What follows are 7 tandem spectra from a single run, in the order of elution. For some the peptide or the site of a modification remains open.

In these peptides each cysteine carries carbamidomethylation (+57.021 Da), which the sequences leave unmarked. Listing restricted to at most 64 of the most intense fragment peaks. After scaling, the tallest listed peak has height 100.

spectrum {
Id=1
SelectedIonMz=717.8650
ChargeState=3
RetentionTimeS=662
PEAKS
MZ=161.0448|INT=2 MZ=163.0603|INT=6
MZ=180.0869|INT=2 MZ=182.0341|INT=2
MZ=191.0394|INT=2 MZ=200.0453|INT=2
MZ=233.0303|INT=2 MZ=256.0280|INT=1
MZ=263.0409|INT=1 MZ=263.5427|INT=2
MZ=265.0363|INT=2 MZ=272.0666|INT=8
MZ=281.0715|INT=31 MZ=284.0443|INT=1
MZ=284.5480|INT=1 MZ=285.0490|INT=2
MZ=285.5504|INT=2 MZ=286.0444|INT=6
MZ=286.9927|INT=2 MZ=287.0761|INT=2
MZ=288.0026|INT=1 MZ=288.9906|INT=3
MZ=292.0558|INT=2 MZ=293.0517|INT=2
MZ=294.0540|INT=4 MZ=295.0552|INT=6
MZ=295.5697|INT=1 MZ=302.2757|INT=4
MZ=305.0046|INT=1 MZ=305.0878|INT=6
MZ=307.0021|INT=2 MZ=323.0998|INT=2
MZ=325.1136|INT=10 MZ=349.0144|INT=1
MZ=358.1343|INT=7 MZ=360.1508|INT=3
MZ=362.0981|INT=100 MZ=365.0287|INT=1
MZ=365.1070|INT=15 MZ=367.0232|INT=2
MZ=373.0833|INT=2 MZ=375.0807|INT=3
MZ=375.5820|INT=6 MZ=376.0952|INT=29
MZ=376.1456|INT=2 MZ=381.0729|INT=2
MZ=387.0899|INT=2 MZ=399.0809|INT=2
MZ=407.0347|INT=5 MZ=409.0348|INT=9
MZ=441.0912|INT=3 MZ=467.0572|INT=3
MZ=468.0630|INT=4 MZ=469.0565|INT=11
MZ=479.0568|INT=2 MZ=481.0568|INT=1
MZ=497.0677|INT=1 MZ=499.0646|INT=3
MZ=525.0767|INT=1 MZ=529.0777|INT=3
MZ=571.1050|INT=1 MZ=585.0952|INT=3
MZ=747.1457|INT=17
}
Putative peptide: unassigned
Observed mass: 2150.573 Da

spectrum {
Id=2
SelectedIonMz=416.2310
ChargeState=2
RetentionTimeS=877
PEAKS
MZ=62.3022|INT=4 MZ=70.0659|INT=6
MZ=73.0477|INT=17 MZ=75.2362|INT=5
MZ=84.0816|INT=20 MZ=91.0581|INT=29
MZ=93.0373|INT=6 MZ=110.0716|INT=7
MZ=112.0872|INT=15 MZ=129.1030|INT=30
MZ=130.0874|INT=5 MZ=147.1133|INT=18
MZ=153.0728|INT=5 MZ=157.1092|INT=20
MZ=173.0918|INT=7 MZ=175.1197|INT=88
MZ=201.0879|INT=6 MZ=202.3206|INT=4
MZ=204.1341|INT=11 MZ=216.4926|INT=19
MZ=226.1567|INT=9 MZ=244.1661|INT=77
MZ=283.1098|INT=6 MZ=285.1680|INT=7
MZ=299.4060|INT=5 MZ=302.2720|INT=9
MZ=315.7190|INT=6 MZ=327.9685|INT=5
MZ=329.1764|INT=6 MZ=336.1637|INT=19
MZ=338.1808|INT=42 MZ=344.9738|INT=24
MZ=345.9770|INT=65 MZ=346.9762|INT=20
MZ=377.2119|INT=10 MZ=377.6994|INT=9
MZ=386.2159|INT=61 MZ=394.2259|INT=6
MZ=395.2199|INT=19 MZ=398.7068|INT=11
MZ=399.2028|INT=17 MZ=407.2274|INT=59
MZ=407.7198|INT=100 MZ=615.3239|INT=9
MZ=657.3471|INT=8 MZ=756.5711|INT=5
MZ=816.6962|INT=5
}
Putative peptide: unidentified
Observed mass: 830.447 Da

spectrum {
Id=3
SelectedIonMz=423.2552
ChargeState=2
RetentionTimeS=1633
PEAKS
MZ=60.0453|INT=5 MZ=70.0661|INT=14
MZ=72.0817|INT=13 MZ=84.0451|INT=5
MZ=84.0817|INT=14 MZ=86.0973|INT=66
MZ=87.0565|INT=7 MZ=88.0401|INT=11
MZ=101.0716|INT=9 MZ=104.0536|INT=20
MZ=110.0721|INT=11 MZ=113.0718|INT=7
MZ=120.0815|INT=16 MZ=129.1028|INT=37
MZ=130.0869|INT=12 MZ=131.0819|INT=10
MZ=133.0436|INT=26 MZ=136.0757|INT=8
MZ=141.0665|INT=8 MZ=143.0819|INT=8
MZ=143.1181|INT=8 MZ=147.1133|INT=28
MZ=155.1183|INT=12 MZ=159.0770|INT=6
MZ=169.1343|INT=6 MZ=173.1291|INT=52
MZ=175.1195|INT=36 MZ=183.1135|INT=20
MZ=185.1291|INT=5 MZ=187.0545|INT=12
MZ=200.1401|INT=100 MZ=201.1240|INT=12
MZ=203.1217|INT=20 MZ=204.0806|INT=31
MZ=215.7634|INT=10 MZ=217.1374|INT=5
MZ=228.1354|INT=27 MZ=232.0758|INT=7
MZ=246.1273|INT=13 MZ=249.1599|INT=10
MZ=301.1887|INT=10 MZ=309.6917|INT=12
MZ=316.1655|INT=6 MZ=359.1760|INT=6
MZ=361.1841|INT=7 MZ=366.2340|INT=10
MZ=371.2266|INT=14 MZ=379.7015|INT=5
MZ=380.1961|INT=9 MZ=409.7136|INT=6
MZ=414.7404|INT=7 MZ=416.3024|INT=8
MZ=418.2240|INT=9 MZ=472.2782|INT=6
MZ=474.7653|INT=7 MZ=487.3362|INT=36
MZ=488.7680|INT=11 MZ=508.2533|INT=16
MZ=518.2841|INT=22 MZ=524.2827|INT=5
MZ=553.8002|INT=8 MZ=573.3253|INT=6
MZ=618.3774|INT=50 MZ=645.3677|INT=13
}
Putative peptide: NLMAIKR
ID confidence: 0.60
Alternative assignments: none found
Observed mass: 844.496 Da
Marked peaks: a2 200.1401 | imm(L/I) 86.0973 | y5 618.3774 | y4 487.3362 | y1 175.1195 | b2 228.1354 | imm(M) 104.0536 | imm(K-17) 84.0817 | y5(2+) 309.6917 | y6(2+) 366.2340 | y3 416.3024 | a1 87.0565 | parent-17(2+) 414.7404 | b3 359.1760

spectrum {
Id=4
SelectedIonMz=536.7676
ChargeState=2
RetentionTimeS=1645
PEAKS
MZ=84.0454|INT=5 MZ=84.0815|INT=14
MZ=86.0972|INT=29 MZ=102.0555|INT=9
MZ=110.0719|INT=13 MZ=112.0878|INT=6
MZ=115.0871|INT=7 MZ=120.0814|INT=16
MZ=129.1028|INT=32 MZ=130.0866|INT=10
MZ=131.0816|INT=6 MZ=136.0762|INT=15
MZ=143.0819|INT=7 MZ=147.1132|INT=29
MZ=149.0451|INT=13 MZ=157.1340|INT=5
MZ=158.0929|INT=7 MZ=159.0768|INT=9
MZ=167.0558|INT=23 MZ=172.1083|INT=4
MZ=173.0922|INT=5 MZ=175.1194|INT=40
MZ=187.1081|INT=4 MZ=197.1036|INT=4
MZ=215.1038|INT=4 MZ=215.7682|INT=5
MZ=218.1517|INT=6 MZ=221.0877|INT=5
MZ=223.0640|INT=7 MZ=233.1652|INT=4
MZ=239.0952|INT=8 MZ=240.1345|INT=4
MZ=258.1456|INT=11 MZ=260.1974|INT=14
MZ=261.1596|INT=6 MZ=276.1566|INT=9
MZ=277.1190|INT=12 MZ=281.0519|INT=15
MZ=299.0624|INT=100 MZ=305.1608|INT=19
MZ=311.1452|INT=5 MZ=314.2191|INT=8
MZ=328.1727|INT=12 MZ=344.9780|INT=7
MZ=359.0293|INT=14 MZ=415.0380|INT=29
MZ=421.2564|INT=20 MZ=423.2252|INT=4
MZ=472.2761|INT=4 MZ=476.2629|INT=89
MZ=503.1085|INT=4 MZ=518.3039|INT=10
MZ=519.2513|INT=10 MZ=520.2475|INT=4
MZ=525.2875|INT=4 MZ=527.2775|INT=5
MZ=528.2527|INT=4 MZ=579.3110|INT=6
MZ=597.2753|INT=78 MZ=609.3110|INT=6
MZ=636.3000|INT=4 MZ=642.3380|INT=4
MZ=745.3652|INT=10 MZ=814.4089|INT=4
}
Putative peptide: GGGRPGDPFGR
ID confidence: 0.50
Alternative assignments: none found
Observed mass: 1071.521 Da
Marked peaks: y4 476.2629 | b7 597.2753 | y1 175.1194 | imm(F) 120.0814 | b4 328.1727 | y7 745.3652 | y1-17 158.0929 | imm(R-17) 112.0878 | b4-17 311.1452 | parent-17(2+) 528.2527

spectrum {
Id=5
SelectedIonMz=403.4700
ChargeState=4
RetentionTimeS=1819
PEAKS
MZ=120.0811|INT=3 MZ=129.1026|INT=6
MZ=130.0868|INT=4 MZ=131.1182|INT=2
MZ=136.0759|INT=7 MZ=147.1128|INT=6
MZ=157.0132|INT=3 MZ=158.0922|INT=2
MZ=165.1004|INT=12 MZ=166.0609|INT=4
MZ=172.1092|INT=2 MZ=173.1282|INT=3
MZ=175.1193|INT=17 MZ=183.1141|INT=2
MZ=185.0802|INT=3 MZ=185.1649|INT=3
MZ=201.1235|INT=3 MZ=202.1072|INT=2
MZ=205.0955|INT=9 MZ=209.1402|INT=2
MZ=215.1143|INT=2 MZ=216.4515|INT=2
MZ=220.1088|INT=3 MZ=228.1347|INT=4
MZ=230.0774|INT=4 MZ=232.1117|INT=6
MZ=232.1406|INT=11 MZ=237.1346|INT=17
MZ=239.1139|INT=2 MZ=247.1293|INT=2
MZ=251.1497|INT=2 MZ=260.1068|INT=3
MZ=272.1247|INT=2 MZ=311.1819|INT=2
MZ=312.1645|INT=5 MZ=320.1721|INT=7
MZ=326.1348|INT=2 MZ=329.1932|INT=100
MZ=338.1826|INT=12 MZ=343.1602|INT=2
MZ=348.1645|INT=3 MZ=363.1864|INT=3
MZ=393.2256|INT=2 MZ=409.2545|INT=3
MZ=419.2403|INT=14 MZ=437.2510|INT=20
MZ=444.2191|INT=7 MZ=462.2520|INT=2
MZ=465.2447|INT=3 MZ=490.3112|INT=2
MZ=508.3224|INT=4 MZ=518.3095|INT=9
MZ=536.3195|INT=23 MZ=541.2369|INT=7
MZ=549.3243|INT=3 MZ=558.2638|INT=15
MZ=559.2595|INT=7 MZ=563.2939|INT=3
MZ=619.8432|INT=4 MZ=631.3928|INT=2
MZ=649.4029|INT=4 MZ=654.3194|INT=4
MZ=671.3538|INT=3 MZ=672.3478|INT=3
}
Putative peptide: no peptide assigned
Observed mass: 1609.851 Da
Seems to contain ions of: VHTVVLNDPGR (3+, m/z 402.89): y1 175.1193 | y2 232.1406 | b2 237.1346 | y3 329.1932 | b3 338.1826 | b4 437.2510 | y4 444.2191 | b5 536.3195 | y5 558.2638 | b6 649.4029

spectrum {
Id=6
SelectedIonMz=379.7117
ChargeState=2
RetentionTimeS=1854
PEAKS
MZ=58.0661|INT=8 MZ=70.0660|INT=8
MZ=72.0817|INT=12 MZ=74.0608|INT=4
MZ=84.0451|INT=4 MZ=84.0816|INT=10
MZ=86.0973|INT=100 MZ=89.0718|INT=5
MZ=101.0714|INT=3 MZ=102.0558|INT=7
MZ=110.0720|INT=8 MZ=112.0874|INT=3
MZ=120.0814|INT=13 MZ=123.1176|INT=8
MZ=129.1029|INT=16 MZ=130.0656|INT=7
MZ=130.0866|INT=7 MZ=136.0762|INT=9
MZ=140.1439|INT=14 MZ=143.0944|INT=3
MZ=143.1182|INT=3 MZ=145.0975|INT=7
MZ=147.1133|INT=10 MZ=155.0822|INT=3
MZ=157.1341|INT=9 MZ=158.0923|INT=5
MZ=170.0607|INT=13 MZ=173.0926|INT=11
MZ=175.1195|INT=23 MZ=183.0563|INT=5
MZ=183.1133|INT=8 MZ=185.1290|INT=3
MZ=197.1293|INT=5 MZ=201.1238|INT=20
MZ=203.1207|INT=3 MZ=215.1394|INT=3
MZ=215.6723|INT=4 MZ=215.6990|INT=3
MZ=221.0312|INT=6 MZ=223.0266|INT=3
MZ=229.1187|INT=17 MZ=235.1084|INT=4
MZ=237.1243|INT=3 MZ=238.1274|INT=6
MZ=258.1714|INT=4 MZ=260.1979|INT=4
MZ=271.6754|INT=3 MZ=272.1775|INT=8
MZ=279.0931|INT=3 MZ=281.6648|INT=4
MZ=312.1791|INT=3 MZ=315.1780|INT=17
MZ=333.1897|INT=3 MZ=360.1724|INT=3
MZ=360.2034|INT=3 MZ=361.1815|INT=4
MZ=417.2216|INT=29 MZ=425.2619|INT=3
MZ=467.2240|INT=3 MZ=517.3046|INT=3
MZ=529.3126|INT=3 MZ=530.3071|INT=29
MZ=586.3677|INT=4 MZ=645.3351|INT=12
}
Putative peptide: LDLGANR
ID confidence: 0.80
Alternative assignments: none found
Observed mass: 757.409 Da
Marked peaks: imm(L/I) 86.0973 | y5 530.3071 | y4 417.2216 | y1 175.1195 | a2 201.1238 | b2 229.1187 | y6 645.3351 | y1-17 158.0923 | y3 360.2034 | imm(R-17) 112.0874

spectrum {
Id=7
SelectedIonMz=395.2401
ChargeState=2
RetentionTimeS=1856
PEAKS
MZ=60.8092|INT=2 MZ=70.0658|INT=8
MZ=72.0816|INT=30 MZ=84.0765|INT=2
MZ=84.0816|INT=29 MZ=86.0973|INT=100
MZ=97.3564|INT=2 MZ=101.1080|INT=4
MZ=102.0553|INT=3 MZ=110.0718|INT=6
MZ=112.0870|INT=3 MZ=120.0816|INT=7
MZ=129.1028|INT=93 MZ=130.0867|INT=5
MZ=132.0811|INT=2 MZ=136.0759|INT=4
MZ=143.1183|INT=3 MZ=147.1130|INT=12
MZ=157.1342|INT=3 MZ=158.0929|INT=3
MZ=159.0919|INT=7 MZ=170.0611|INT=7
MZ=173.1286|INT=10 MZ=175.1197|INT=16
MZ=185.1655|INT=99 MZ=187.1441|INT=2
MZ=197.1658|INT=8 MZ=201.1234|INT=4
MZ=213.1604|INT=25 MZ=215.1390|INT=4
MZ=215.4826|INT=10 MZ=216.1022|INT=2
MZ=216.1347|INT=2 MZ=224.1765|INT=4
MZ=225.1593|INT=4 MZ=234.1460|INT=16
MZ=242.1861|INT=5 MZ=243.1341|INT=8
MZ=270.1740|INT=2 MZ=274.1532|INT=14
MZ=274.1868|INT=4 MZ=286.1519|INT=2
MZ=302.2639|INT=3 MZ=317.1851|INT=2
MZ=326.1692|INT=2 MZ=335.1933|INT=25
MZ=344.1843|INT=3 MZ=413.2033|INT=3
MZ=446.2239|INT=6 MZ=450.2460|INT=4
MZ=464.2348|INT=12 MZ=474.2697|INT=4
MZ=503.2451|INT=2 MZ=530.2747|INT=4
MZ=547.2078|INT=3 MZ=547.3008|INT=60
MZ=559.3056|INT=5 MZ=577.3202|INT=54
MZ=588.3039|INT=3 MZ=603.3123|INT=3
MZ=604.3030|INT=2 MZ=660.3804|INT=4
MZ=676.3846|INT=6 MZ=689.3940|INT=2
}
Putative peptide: LVLETSK
ID confidence: 0.98
Alternative assignments: none found
Elemental formula: C35H64N8O12 | Bonds covered: 6 of 6 | Source protein: PDZ domain-containing protein (Esi_0082_0088, D8LTE7) | Location: 162-168 | Observed mass: 788.466 Da | Order not shown by the fragments: none
Marked peaks: imm(L/I) 86.0973 | a2 185.1655 | y1-18 129.1028 | y5 577.3202 | imm(V) 72.0816 | imm(K-17) 84.0816 | y3 335.1933 | b2 213.1604 | y2 234.1460 | y4 464.2348 | y1 147.1130 | internal LE 243.1341 | y6 676.3846 | y4-18 446.2239 | y1-17 130.0867 | y5-18 559.3056 | imm(K) 101.1080 | internal LE-28 215.1390 | internal LET 344.1843 | imm(E) 102.0553 | y2-18 216.1347 | y3-18 317.1851 | internal LET-18 326.1692

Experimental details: Species: Ectocarpus siliculosus. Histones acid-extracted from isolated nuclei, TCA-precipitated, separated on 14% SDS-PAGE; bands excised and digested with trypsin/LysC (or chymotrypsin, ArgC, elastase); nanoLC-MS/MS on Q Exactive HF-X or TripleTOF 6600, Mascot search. Proteins were proteolysed with trypsin. MS2 spectra: HCD, acquired on Q Exactive HF-X.